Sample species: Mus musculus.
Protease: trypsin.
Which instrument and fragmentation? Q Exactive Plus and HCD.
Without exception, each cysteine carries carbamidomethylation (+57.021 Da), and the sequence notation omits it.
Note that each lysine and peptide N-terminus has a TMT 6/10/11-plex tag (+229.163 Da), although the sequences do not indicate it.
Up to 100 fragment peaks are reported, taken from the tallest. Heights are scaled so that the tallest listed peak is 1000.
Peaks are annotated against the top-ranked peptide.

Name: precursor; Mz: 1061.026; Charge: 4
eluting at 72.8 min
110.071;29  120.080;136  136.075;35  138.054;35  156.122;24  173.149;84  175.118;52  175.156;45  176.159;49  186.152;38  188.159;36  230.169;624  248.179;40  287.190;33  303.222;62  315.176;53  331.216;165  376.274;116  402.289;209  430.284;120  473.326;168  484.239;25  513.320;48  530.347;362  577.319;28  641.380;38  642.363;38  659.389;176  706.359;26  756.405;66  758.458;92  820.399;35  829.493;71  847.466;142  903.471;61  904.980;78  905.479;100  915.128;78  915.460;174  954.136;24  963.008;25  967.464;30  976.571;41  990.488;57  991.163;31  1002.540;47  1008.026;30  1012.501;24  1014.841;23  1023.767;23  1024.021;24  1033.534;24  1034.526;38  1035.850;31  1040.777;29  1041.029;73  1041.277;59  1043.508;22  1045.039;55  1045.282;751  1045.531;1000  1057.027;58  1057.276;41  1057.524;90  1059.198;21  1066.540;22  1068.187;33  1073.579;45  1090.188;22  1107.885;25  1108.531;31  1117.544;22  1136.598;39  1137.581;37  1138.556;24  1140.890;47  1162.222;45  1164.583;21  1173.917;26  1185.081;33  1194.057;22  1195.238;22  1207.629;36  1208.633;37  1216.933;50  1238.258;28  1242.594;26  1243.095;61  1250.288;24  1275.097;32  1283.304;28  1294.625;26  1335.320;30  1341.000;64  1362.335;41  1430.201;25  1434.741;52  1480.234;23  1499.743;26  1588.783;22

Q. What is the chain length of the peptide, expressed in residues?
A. A total of 29 residues.

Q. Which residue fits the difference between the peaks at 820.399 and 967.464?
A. The spacing comes out at 147.065. That corresponds to phenylalanine (F), residue mass 147.068.

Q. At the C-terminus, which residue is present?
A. K, lysine.

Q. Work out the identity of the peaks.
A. tag ion 230.169, y(3) 530.347, a(2) 402.289, y(4) 659.389, y(18)+++ 13C 915.460, y(2) 473.326, b(1) 331.216, y(11)++ 847.466, immonium F 120.080, b(2) 430.284, y(1) 376.274, y(12)++ 13C 905.479, y(5) 758.458, y(12)++ 904.980, y(18)+++ 915.128, y(6) 829.493, b(5)-CH4SO 756.405, a(1) 303.222, b(6)-CH4SO 903.471, b(11)-CH4SO 1434.741, y(3)-NH3 513.320, b(7)-CH4SO 1002.540, b(8)-CH4SO 1073.579, y(7) 976.571, y(8) 1136.598, y(4)-H2O 641.380, y(4)-NH3 642.363, b(8) 1137.581, y(9) 13C 1208.633, y(9) 1207.629, b(5) 820.399, b(21)+++ 1035.850, b(6) 967.464, b(3) 577.319, b(4) 706.359, y(15)++ 1033.534, b(7) 1066.540, y(22)+++ 1059.198

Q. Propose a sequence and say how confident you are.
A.
  TVM[+15.9949]ENFVAFVDKCCAADDKEACFAVEGPK [fairly confident, 90%]

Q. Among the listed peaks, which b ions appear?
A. b1, b2, b3, b4, b5, b6, b7, b8 and b21.